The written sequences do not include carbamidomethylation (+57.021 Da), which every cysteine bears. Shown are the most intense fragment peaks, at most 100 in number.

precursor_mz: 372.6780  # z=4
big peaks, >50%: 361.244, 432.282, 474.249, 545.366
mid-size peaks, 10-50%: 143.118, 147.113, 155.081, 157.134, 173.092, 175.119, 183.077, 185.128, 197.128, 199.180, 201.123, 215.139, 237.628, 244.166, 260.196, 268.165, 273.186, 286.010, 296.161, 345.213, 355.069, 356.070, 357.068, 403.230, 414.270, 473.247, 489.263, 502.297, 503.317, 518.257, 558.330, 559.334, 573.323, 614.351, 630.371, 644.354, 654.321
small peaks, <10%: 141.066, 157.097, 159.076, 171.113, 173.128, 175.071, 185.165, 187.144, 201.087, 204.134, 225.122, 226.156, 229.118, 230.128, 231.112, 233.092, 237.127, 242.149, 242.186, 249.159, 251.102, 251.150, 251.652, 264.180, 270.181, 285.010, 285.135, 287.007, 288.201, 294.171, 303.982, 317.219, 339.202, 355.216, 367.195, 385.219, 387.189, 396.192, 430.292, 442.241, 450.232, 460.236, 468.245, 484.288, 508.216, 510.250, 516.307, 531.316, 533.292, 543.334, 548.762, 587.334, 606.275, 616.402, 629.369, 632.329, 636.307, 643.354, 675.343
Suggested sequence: LYDSAFHPDTGHK
Conf.: 0.90
Runners-up: none close
Molecular formula: C67H94N18O21 | Calculated monoisotopic mass: 1486.6841 Da | Cleavages seen: 6 of 12 | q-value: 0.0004 | Source protein: Sideroflexin-2 (SFXN2, Q5EA43) | Location: 73-85 | Taxon: Bos taurus
Ion assignments: 147.11 -> y1, 249.16 -> a2, 387.19 -> y7-H2O(2+), 396.19 -> y7(2+), 442.24 -> y4, 548.76 -> y10(2+), 606.28 -> y11(2+), 636.31 -> y6-H2O, 654.32 -> y6

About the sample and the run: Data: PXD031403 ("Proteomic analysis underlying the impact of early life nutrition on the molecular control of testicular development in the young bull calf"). Taxon: Bos taurus. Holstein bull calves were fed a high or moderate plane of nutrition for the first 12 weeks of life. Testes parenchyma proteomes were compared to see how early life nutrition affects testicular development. Sample details: material: testes parenchyma. Enzyme used for proteolysis: trypsin. Setup: Q Exactive, HCD.